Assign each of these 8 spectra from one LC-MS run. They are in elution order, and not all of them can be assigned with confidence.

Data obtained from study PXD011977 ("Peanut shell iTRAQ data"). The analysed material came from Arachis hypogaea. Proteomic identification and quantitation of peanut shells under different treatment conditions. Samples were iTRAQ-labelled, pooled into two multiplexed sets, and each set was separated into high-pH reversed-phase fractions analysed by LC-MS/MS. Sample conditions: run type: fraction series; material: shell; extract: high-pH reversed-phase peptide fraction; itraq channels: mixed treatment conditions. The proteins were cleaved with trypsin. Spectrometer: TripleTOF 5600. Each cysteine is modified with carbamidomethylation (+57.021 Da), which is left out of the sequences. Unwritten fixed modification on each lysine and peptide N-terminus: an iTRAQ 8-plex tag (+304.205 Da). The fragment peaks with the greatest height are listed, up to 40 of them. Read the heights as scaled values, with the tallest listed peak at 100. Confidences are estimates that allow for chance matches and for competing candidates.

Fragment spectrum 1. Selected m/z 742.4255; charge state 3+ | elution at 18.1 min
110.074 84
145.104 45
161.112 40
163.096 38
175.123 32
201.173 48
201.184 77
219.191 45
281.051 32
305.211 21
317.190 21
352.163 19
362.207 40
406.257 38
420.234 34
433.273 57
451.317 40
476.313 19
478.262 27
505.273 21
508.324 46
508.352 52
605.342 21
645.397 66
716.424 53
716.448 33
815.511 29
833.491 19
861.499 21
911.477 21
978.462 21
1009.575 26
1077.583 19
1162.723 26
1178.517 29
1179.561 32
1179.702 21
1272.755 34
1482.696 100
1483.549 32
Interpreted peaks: y1 451.317, y3 645.397, y4 716.424, y5 815.511, y7 1009.575, y14++ 861.499, b1 433.273, a2 476.313, immonium H 110.074, whole tag 305.211
Candidates, best first: {"QATINIGTIGHVAHGK": "90%"}
Precursor mass error: -15.9 ppm; Cleavages seen: 7 of 15; Observed mass: 2224.255 Da

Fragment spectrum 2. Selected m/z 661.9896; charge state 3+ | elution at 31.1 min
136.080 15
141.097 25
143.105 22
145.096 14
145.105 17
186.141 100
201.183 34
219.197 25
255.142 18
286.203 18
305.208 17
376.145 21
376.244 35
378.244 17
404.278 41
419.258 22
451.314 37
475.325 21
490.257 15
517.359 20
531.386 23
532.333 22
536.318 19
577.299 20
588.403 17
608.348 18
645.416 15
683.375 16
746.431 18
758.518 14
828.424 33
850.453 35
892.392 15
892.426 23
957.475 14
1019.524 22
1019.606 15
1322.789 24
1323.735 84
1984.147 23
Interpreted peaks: y4 490.257, y8 892.426, b1 376.244, b2 475.325, b3 588.403, b5 850.453, whole tag 305.208
Candidates, best first: {"AVLM[+15.9949]DLEPGTM[+15.9949]DSIR": "55%", "AVLM[+15.9949]DLEPGTM[+15.9949]DSLR": "30%"}
The sequence fits with Ile and with Leu.
Observed mass: 1982.947 Da

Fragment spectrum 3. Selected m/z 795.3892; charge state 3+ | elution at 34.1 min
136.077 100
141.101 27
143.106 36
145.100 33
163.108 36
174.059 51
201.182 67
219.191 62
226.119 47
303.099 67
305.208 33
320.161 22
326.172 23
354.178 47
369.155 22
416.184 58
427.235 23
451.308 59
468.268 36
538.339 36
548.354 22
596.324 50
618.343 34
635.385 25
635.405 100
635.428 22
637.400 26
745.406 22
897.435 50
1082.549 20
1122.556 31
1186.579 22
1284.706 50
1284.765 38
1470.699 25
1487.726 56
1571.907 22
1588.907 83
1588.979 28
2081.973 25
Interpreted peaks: y11 1487.726, b1 468.268, b2 596.324, b4 897.435, y8-NH3 1122.556, y11-NH3 1470.699, immonium Y 136.077
Candidates, best first: {"YQWDQGYFQQEIYRR": "60%", "something else": "40%"}
Observed mass: 2383.146 Da

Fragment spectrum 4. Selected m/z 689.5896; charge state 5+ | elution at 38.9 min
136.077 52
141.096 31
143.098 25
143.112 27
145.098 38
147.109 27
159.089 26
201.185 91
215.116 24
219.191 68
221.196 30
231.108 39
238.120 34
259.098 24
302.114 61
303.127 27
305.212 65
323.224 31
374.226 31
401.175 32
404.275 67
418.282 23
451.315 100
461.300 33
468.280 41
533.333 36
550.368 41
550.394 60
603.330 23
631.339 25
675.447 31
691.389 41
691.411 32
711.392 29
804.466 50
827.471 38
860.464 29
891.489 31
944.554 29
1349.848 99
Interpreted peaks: y1 451.315, y2 550.394, b1 404.275, b2 533.333, b4 691.389, b5 804.466, b7 1349.848, b7++ 675.447, y5-NH3 891.489, int PGM[+15.9949] 302.114, whole tag 305.212
Candidates, best first: {"VETGILKPGM[+15.9949]VVTFAPTGLQTEVK": "90%"}
Precursor mass error: -22.1 ppm; Cleavages seen: 7 of 23; Observed mass: 3442.912 Da

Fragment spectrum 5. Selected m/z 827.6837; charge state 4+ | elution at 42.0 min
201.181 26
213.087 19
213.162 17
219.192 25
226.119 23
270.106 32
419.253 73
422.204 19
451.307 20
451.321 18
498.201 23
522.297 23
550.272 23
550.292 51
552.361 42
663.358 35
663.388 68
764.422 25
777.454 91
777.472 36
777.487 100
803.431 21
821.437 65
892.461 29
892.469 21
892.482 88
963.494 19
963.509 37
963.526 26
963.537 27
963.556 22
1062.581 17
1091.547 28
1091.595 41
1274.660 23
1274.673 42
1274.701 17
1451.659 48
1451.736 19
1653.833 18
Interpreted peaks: y1 451.321, y2 552.361, y4 777.472, y7 1062.581, y9 1274.673, b1 419.253, b2 550.292, b3 663.388, b4 764.422, b5 821.437, b6 892.482, b7 963.526, b8 1091.595, b12 1451.659, b5-H2O 803.431, a2 522.297, int PD 213.087, int PQ 226.119, int PDG 270.106, int PDGPM 498.201
Candidates, best first: {"NMITGAAQMDGGILVVSAPDGPMPQTK": "99%"}
Precursor mass error: -5.4 ppm; Cleavages seen: 14 of 26; Observed mass: 3306.706 Da

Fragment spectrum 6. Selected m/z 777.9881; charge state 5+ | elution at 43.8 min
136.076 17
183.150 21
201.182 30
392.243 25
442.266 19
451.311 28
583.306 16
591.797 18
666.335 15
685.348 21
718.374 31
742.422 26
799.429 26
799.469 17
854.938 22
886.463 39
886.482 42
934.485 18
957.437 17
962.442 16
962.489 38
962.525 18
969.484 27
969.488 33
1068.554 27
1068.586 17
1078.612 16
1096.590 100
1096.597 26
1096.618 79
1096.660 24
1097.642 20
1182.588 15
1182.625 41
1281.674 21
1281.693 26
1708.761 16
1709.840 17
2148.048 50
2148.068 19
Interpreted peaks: y7 742.422, y8 799.429, y9 886.482, y11 1096.618, b1 442.266, b4 685.348, b7 969.488, b8 1068.586, b9 1182.625, b10 1281.693, y11-H2O 1078.612, b9-NH3++ 583.306, b12-H2O++ 718.374
Candidates, best first: {"HAGDLGNVNVGDDGTVSFSISDSQIPLSGPNSIVGR": "90%"}
Precursor mass error: -10.4 ppm; Cleavages seen: 10 of 35; Observed mass: 3884.904 Da

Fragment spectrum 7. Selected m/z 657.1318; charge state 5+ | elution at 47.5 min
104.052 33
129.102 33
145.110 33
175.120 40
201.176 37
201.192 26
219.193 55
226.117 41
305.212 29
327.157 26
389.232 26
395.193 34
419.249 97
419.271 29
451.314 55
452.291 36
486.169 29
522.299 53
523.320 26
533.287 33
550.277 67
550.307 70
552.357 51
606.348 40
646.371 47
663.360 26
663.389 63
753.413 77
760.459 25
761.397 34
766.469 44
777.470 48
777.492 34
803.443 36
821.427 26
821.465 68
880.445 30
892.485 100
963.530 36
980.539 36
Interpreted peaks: y1 451.314, y2 552.357, y4 777.470, b1 419.249, b3 663.389, b5 821.465, b6 892.485, b7 963.530, y4-NH3 760.459, b5-H2O 803.443, a2 522.299, immonium M 104.052, whole tag 305.212
Candidates, best first: {"NMITGAAQMDGAILVVSGADGPMPQTK": "90%"}
Precursor mass error: -26.0 ppm; Cleavages seen: 8 of 26; Observed mass: 3280.623 Da

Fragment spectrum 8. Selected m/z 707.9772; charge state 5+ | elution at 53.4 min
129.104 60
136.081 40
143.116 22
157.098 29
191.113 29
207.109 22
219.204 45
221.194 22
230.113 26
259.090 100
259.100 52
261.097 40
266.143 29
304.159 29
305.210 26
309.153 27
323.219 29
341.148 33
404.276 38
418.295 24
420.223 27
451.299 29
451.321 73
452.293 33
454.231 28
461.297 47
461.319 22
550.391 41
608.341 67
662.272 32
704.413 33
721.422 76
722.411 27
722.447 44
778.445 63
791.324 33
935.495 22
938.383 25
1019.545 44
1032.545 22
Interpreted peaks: y1 451.321, y2 550.391, b2 461.297, b3 608.341, b4 721.422, b5 778.445, int PDQ 341.148
Candidates, best first: {"GVM[+15.9949]LGPDQPVILHMLDIPPAAESLNGVK": "60%", "something else": "40%"}
Observed mass: 3534.850 Da